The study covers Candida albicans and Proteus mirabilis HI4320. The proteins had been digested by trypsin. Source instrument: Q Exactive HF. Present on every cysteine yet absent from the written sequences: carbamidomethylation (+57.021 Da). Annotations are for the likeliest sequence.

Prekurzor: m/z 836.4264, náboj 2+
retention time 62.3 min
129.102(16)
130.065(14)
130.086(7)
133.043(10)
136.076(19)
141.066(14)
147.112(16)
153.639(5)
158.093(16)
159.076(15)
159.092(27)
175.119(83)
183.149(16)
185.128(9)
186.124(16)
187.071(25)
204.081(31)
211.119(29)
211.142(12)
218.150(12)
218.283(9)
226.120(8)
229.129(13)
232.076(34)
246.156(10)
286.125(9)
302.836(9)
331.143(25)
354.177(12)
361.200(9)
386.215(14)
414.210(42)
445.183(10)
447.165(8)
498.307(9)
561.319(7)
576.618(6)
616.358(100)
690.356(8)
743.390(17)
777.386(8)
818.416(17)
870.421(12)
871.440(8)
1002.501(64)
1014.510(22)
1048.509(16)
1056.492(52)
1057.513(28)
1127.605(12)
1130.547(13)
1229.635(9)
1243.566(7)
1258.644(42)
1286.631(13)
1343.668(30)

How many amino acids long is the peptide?
15 amino acid residues.

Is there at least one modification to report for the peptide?
No, nothing to report.

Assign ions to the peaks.
y5 616.358; y1 175.119; b10 1056.492; b4 414.210; y11 1258.644; immonium W 159.092; b2 187.071; y7 818.416; y13++ 743.390; y9 1048.509; y1-NH3 158.093; a2 159.076; a4 386.215; y2-NH3 229.129; y2 246.156; internal-AI 185.128

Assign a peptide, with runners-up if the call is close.
GEARPLTESDWAIAR 99%

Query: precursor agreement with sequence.
Error in ppm: +0.4 (calculated m/z 836.4261).